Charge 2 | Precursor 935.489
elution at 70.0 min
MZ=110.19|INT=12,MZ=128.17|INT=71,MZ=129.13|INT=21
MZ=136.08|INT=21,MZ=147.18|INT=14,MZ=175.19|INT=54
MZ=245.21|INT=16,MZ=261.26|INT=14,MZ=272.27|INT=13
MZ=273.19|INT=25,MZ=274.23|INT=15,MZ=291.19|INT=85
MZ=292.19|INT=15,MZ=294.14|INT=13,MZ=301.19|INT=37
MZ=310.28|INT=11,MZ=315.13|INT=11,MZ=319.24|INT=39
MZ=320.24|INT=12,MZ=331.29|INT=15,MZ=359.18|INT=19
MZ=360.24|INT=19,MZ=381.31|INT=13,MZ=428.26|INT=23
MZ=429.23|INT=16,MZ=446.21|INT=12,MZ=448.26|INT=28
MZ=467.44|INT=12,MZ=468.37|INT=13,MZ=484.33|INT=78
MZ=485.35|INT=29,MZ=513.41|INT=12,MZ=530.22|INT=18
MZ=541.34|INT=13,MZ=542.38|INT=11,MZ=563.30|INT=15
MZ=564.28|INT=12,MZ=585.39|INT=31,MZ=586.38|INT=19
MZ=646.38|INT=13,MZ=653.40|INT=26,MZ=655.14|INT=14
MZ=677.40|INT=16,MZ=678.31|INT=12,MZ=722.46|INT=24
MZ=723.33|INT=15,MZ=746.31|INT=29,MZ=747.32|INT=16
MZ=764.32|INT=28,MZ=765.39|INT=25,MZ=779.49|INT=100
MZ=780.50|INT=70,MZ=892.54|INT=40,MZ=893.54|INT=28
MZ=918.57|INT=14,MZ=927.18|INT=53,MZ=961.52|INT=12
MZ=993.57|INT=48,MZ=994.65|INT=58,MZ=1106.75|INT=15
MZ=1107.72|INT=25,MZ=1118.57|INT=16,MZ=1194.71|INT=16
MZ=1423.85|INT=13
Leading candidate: (ac)-IYEDNSLTIGHTPLVR [moderate]
Precursor neutral mass: 1868.963 Da
Annotated peaks:
MZ=110.19|INT=12 <imm(H)>,MZ=128.17|INT=71 <a1>,MZ=129.13|INT=21 <?>
MZ=136.08|INT=21 <imm(Y)>,MZ=147.18|INT=14 <?>,MZ=175.19|INT=54 <y1>
MZ=245.21|INT=16 <?>,MZ=261.26|INT=14 <?>,MZ=272.27|INT=13 <?>
MZ=273.19|INT=25 <?>,MZ=274.23|INT=15 <y2>,MZ=291.19|INT=85 <a2>
MZ=292.19|INT=15 <?>,MZ=294.14|INT=13 <?>,MZ=301.19|INT=37 <b2-H2O>
MZ=310.28|INT=11 <?>,MZ=315.13|INT=11 <?>,MZ=319.24|INT=39 <b2>
MZ=320.24|INT=12 <?>,MZ=331.29|INT=15 <?>,MZ=359.18|INT=19 <?>
MZ=360.24|INT=19 <?>,MZ=381.31|INT=13 <?>,MZ=428.26|INT=23 <?>
MZ=429.23|INT=16 <?>,MZ=446.21|INT=12 <?>,MZ=448.26|INT=28 <b3>
MZ=467.44|INT=12 <?>,MZ=468.37|INT=13 <?>,MZ=484.33|INT=78 <y4>
MZ=485.35|INT=29 <y4 13C>,MZ=513.41|INT=12 <?>,MZ=530.22|INT=18 <?>
MZ=541.34|INT=13 <?>,MZ=542.38|INT=11 <?>,MZ=563.30|INT=15 <b4>
MZ=564.28|INT=12 <?>,MZ=585.39|INT=31 <y5>,MZ=586.38|INT=19 <?>
MZ=646.38|INT=13 <?>,MZ=653.40|INT=26 <?>,MZ=655.14|INT=14 <?>
MZ=677.40|INT=16 <b5>,MZ=678.31|INT=12 <?>,MZ=722.46|INT=24 <y6>
MZ=723.33|INT=15 <y6 13C>,MZ=746.31|INT=29 <b6-H2O>,MZ=747.32|INT=16 <?>
MZ=764.32|INT=28 <b6>,MZ=765.39|INT=25 <?>,MZ=779.49|INT=100 <y7>
MZ=780.50|INT=70 <?>,MZ=892.54|INT=40 <y8>,MZ=893.54|INT=28 <y8 13C>
MZ=918.57|INT=14 <?>,MZ=927.18|INT=53 <?>,MZ=961.52|INT=12 <b8-NH3>
MZ=993.57|INT=48 <y9>,MZ=994.65|INT=58 <?>,MZ=1106.75|INT=15 <y10>
MZ=1107.72|INT=25 <?>,MZ=1118.57|INT=16 <?>,MZ=1194.71|INT=16 <?>
MZ=1423.85|INT=13 <?>

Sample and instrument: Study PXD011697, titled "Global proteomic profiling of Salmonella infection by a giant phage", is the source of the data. Derived from Salmonella phage SPN3US. The enzyme used for digestion was trypsin. The spectra were recorded on Orbitrap Fusion Lumos. Fragment tolerance: 0.5 m/z.